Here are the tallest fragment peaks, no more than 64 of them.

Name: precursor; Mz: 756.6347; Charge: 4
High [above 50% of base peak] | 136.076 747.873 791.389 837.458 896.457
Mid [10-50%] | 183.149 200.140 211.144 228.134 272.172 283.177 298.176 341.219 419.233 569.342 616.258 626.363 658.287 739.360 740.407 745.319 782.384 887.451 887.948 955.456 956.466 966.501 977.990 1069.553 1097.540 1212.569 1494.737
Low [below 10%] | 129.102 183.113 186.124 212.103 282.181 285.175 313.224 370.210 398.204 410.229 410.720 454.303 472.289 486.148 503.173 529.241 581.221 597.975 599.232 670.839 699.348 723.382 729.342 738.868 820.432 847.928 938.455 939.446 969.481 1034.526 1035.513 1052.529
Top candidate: NLLLSGDNELYPLSPGKDMEPNGPSLPR
Match confidence: 99%
Modifications: none; Molecular formula: C132H211N35O44S; Theoretical neutral mass: 3022.5070 Da; Precursor mass error: +0.9 ppm; Matched intensity: 91%; Backbone bonds with an ion: 20 of 27; Protein match: Oxysterol-binding protein-related protein 5 (OSBPL5, Q9H0X9); Neutral mass: 3022.510 Da; Order taken from the database: N1-L2, S5-E9, S25-L26, P27-R28
What each peak is:
y17^2 896.457
y8 837.458
y14^2 747.873
imm Y 136.076
y15^2 791.389
b3 341.219
b9 956.466
a2 200.140
b2 228.134
y6 626.363
y18^2 977.990
int(PGKDME) 658.287
y5 569.342
int(PLS) 298.176
y8^2 419.233
int(PL-28) 183.149
y11 1212.569
y2 272.172
int(PL) 211.144
y14 1494.737
y17-17^2 887.948
y10 1097.540
b10 1069.553
int(PGK) 283.177
y7 740.407
y14-17^2 739.360
y9 966.501
y17-18^2 887.451
y15-18^2 782.384
b9-17 939.446
b4 454.303
b10-17 1052.529
y8-17^2 410.720
y16^2 847.928
y17^3 597.975
y8-17 820.432
b9-18 938.455
y4 472.289
y5^2 285.175
y8-18^2 410.229
y14-18^2 738.868
int(PGKD) 398.204
a3 313.224
y19^2 1034.526
y18-17^2 969.481
int(PGKDM) 529.241
y7-17 723.382
y13^2 699.348
int(PN) 212.103
int(GK) 186.124
int(SPGK) 370.210
y12^2 670.839

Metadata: Sample species: Homo sapiens. The protease used was trypsin. The technique used to fragment the peptides was HCD.